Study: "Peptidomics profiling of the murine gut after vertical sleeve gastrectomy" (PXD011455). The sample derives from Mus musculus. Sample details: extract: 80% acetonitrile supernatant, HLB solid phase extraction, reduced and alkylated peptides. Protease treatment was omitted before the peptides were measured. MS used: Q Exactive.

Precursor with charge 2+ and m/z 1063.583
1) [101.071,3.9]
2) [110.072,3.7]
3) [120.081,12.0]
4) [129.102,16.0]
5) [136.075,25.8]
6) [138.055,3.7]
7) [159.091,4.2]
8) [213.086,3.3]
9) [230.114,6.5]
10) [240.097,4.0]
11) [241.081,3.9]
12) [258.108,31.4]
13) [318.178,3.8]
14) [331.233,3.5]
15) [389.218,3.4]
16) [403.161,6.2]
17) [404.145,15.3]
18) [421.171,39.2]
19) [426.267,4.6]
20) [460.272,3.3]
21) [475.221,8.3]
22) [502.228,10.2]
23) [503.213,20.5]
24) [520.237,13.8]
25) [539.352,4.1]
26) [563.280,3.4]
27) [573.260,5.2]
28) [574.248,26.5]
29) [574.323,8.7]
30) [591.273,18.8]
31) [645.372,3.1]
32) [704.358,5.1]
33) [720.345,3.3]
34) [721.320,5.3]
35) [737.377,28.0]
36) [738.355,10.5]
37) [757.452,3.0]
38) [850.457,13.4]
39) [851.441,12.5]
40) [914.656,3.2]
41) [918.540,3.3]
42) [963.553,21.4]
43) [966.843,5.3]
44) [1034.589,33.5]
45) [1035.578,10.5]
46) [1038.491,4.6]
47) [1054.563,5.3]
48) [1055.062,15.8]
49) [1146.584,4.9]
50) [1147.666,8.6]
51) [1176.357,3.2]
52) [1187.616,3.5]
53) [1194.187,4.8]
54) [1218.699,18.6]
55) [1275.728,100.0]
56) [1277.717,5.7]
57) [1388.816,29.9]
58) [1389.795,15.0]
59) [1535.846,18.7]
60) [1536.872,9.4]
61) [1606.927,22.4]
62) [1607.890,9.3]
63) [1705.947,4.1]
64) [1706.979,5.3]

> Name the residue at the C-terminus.
Lysine [K].

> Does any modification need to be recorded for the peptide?
No.

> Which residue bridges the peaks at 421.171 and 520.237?
The residue mass of valine (V) is 99.068, which matches the gap of 99.066.

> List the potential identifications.
QEYVAFLGALALIYNEALK (0.99)

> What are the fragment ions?
331.233 [y3], 460.272 [y4], 574.323 [y5], 737.377 [y6], 850.457 [y7], 963.553 [y8], 1034.589 [y9], 1147.666 [y10], 1218.699 [y11], 1275.728 [y12], 1388.816 [y13], 1606.927 [y15], 258.108 [b2], 421.171 [b3], 520.237 [b4], 591.273 [b5], 738.355 [b6], 851.441 [b7], 1389.795 [b13], 129.102 [y1-18], 240.097 [b2-18], 241.081 [b2-17], 403.161 [b3-18], 404.145 [b3-17], 502.228 [b4-18], 503.213 [b4-17], 573.260 [b5-18], 574.248 [b5-17], 720.345 [b6-18], 721.320 [b6-17], 1146.584 [b11-17], 101.071 [a1], 230.114 [a2], 563.280 [a5], 1054.563 [precursor-18^2+], 1055.062 [precursor-17^2+], 318.178 [internal VAF], 389.218 [internal AFLG], 120.081 [imm. F], 136.075 [imm. Y]

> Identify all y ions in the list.
y3, y4, y5, y6, y7, y8, y9, y10, y11, y12, y13 and y15.

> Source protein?
Protein S100-A6 (S100a6, P14069), residues 71 to 89.